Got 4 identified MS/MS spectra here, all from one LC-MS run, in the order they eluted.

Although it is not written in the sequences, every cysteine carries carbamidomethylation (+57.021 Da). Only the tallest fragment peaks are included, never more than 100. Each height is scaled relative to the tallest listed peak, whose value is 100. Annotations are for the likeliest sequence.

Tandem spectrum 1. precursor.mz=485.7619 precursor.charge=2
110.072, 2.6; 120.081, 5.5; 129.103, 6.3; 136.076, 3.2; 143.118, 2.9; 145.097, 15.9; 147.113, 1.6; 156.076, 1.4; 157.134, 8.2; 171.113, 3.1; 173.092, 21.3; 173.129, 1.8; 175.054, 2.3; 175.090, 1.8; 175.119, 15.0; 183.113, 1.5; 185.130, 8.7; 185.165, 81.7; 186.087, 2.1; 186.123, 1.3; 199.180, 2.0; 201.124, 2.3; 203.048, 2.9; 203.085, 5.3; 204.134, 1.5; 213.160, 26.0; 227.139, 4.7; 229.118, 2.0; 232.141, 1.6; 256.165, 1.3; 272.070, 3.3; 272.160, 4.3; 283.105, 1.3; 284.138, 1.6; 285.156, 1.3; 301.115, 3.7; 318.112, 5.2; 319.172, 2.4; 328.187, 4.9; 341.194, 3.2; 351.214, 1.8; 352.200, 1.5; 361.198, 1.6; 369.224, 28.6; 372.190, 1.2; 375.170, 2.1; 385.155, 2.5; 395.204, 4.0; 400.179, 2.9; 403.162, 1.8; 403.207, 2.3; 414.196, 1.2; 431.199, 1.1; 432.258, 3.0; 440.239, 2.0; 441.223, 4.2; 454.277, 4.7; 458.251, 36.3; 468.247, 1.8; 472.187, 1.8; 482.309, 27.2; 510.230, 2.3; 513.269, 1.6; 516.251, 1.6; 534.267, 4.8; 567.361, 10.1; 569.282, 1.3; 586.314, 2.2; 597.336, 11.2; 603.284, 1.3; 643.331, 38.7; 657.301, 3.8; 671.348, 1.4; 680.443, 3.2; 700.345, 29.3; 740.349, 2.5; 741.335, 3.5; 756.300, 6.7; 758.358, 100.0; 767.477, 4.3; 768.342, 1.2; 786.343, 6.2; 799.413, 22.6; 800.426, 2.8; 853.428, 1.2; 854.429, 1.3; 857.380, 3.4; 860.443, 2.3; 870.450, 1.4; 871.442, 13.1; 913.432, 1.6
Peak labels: 175.12 -> y1, 361.20 -> y2, 458.25 -> y3, 586.31 -> y4, 643.33 -> y5, 758.36 -> y6, 871.44 -> y7, 213.16 -> b2, 328.19 -> b3, 513.27 -> b5, 440.24 -> y3-H2O, 441.22 -> y3-NH3, 569.28 -> y4-NH3, 740.35 -> y6-H2O, 741.34 -> y6-NH3, 853.43 -> y7-H2O, 185.17 -> a2, 186.09 -> int. GQ, 201.12 -> int. LD-CO, 229.12 -> int. LD, 284.14 -> int. PW, 301.12 -> int. DGQ, 414.20 -> int. LDGQ, 854.43 -> y7-H2O isotope
Top candidate: VLDGQPWR (prob. 90%)
Explained intensity: 51%

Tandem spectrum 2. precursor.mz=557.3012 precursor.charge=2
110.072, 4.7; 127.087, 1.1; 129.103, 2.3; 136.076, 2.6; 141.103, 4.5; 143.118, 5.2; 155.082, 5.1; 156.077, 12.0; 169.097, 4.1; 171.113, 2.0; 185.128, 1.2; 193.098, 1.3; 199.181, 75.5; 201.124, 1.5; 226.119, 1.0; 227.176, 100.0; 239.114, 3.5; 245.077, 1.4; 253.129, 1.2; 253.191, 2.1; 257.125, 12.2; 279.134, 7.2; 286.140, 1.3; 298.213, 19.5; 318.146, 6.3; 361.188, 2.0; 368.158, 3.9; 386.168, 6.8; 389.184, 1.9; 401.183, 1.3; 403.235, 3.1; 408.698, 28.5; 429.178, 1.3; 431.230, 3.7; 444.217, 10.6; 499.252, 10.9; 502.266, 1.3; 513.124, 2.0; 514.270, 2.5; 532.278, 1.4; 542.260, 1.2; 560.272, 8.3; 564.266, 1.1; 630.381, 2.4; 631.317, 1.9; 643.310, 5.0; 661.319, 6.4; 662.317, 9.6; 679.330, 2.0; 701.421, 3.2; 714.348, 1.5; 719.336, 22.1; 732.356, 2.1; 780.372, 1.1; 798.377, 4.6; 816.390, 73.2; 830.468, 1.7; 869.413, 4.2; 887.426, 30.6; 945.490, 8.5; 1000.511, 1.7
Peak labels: 156.08 -> y1, 257.13 -> y2, 386.17 -> y3, 499.25 -> y4, 662.32 -> y5, 719.34 -> y6, 816.39 -> y7, 408.70 -> y7²⁺, 887.43 -> y8, 444.22 -> y8²⁺, 1000.51 -> y9, 227.18 -> b2, 298.21 -> b3, 239.11 -> y2-H2O, 368.16 -> y3-H2O, 798.38 -> y7-H2O, 869.41 -> y8-H2O, 199.18 -> a2, 127.09 -> int. PG-CO, 141.10 -> int. AP-CO, 155.08 -> int. PG, 169.10 -> int. AP, 185.13 -> int. LA, 226.12 -> int. APG, 318.15 -> int. PGY, 389.18 -> int. APGY, 431.23 -> int. PGYI, 560.27 -> int. PGYIE, 661.32 -> int. PGYIET, 110.07 -> H immonium, 136.08 -> Y immonium
Top candidate: LLAPGYIETH (prob. 99%)
Explained intensity: 87%

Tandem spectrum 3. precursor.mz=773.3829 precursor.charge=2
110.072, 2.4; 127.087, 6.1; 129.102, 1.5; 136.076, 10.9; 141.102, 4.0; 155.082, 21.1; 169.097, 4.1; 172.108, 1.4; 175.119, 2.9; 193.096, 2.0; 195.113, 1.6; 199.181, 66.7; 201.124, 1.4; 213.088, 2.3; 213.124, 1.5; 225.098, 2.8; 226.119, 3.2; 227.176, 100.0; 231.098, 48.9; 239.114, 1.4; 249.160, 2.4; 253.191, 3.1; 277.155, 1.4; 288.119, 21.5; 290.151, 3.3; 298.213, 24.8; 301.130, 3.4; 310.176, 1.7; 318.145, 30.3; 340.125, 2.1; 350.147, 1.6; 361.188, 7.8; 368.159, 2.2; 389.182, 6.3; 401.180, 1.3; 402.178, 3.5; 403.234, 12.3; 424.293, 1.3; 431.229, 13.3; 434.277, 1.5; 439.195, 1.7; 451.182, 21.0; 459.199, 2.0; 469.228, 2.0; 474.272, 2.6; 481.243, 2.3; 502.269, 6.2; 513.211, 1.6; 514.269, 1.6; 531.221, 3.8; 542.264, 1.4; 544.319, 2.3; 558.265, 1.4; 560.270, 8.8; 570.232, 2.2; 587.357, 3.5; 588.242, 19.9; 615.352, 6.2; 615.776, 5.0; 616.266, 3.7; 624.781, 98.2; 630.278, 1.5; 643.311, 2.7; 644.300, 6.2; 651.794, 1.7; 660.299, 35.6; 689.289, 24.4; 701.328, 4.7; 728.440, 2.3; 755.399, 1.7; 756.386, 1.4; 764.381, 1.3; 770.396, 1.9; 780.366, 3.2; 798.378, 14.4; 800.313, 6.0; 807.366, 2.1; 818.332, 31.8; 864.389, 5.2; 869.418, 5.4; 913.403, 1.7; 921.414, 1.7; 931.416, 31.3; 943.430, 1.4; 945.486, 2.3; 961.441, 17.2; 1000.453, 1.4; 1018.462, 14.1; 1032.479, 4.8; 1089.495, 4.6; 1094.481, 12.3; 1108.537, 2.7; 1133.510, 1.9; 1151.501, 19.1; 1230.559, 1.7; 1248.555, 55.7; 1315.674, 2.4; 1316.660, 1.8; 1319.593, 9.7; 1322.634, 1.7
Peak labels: 231.10 -> y2, 288.12 -> y3, 451.18 -> y4, 588.24 -> y5, 689.29 -> y6, 818.33 -> y7, 931.42 -> y8, 1094.48 -> y9, 1151.50 -> y10, 1248.56 -> y11, 624.78 -> y11²⁺, 1319.59 -> y12, 660.30 -> y12²⁺, 227.18 -> b2, 298.21 -> b3, 615.35 -> b6, 728.44 -> b7, 1315.67 -> b12, 213.09 -> y2-H2O, 570.23 -> y5-H2O, 913.40 -> y8-H2O, 615.78 -> y11-H2O²⁺, 434.28 -> b5-H2O, 199.18 -> a2, 587.36 -> a6, 764.38 -> p-H2O²⁺, 127.09 -> int. PG-CO, 141.10 -> int. AP-CO, 155.08 -> int. PG, 169.10 -> int. AP, 226.12 -> int. APG, 239.11 -> int. TH, 249.16 -> int. YI-CO, 277.16 -> int. YI, 301.13 -> int. HY, 318.15 -> int. PGY, 350.15 -> int. ETH-H2O, 368.16 -> int. ETH, 389.18 -> int. APGY, 402.18 -> int. THY, 431.23 -> int. PGYI, 459.20 -> int. THYG, 481.24 -> int. IETH, 531.22 -> int. ETHY, 560.27 -> int. PGYIE, 110.07 -> H immonium, 136.08 -> Y immonium
Top candidate: LLAPGYIETHYGPD (prob. 99%)
Explained intensity: 81%

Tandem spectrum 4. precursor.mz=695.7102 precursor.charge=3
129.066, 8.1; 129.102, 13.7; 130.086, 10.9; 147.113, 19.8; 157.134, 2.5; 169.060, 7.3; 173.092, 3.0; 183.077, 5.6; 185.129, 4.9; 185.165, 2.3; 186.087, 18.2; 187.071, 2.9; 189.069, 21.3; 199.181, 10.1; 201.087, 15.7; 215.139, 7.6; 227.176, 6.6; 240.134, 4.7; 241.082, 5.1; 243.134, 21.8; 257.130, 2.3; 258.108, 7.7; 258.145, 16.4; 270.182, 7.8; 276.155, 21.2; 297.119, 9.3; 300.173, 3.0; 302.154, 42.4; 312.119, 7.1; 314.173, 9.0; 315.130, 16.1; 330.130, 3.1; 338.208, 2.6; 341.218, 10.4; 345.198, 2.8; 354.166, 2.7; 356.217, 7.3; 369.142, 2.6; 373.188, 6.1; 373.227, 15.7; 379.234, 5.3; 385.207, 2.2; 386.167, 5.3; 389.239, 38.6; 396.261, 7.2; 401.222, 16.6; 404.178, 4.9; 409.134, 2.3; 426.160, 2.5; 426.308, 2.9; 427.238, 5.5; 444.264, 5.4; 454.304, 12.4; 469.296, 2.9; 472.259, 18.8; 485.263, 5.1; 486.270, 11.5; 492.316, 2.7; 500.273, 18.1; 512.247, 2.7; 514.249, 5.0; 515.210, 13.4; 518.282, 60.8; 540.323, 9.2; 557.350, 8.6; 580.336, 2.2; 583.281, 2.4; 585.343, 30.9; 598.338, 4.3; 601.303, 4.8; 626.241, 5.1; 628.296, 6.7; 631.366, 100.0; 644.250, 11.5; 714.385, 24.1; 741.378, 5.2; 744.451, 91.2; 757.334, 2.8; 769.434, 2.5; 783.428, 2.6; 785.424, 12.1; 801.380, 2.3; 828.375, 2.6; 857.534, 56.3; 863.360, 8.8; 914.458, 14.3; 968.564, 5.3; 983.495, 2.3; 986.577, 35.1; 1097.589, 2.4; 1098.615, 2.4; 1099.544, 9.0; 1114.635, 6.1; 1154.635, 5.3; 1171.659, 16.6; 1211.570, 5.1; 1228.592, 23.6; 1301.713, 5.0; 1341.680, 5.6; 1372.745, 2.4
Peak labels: 147.11 -> y1, 276.16 -> y2, 389.24 -> y3, 518.28 -> y4, 631.37 -> y5, 744.45 -> y6, 857.53 -> y7, 986.58 -> y8, 1114.64 -> y9, 1171.66 -> y10, 189.07 -> b2, 302.15 -> b3, 401.22 -> b4, 472.26 -> b5, 585.34 -> b6, 714.39 -> b7, 785.42 -> b8, 914.46 -> b9, 1099.54 -> b11, 1228.59 -> b12, 1341.68 -> b13, 129.10 -> y1-H2O, 130.09 -> y1-NH3, 258.15 -> y2-H2O, 500.27 -> y4-H2O, 968.56 -> y8-H2O, 1154.64 -> y10-NH3, 1211.57 -> b12-NH3, 373.23 -> a4, 444.26 -> a5, 557.35 -> a6, 157.13 -> int. AL-CO, 169.06 -> int. EG-H2O, 173.09 -> int. EA-CO, 183.08 -> int. EA-H2O, 185.13 -> int. AL, 186.09 -> int. GQ, 187.07 -> int. EG, 199.18 -> int. LL-CO, 201.09 -> int. EA, 215.14 -> int. LE-CO, 227.18 -> int. LL, 243.13 -> int. LE, 258.11 -> int. QE, 270.18 -> int. GLV, 297.12 -> int. EGQ-H2O, 312.12 -> int. EAE-H2O, 314.17 -> int. ALE, 315.13 -> int. EGQ, 330.13 -> int. EAE, 338.21 -> int. ELL-H2O, 341.22 -> int. GLVA, 356.22 -> int. ELL, 385.21 -> int. ALEA, 386.17 -> int. AEGQ, 485.26 -> int. LELE
Top candidate: MGLVALEAEGQELLLELEK (prob. 99%)
Explained intensity: 82%

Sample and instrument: Sample from Homo sapiens. MS2 fragmentation method: HCD.